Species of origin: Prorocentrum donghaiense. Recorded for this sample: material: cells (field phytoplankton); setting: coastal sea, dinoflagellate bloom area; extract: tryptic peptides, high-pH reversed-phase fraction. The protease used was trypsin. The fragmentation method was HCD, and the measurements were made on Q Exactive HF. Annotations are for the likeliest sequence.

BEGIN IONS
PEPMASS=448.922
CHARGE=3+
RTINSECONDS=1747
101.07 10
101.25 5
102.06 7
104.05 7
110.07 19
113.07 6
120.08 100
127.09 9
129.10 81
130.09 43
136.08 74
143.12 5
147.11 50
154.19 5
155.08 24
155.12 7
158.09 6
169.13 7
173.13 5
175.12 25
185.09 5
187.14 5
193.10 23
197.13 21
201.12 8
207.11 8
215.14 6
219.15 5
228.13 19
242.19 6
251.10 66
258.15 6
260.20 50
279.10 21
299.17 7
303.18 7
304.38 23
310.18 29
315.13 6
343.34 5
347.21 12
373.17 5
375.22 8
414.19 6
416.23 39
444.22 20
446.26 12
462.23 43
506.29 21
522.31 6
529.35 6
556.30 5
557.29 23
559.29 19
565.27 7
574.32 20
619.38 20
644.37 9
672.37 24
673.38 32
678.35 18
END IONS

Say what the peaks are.
147.11 -> y1 +K; 260.20 -> y2 +I; 375.22 -> y3 +D; 446.26 -> y4 +A; 574.32 -> y5 +Q; 673.38 -> y6 +V; 347.21 -> b3 +KFA; 462.23 -> b4 +D; 559.29 -> b5 +P; 672.37 -> b6 +I; 129.10 -> y1-H2O; 130.09 -> y1-NH3; 242.19 -> y2-H2O; 557.29 -> y5-NH3; 444.22 -> b4-H2O; 299.17 -> internal VQA; 315.13 -> internal QAD; 414.19 -> internal VQAD; 101.07 -> imm Q; 120.08 -> imm F

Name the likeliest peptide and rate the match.
KFADPIVQADIK
Match confidence: 0.99

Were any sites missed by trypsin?
1 skipped, after K1.

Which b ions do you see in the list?
b3, b4, b5 and b6.